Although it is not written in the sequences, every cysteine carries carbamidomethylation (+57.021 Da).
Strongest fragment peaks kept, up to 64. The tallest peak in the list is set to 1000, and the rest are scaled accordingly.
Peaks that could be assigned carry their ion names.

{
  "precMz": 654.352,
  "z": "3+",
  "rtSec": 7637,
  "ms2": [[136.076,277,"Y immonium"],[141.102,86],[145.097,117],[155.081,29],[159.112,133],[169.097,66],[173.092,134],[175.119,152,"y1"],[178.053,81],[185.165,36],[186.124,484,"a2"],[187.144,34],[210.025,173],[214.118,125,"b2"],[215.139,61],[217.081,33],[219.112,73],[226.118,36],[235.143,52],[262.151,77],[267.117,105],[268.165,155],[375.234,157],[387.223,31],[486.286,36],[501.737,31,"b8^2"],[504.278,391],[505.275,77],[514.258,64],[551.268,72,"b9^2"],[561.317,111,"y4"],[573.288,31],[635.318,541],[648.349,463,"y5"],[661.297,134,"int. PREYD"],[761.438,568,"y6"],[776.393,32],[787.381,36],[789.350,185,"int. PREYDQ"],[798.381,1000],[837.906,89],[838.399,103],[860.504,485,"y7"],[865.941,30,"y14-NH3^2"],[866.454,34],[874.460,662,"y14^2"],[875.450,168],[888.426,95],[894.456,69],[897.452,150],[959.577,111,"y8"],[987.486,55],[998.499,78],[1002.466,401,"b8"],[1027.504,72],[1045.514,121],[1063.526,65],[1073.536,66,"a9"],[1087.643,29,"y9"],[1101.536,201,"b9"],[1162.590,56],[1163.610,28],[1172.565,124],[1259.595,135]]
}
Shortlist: {"NVPREYDQVVLSCLLR": "fairly high"}
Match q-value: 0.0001 | Order not shown by the fragments: N1-V2, P3-D7, C13-L15

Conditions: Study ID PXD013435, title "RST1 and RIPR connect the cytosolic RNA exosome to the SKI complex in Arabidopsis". Source organism: Arabidopsis thaliana. Sample details: strain: Col-0; material: flower buds. Peptides were generated by digestion with trypsin. The peptides were measured on Q Exactive.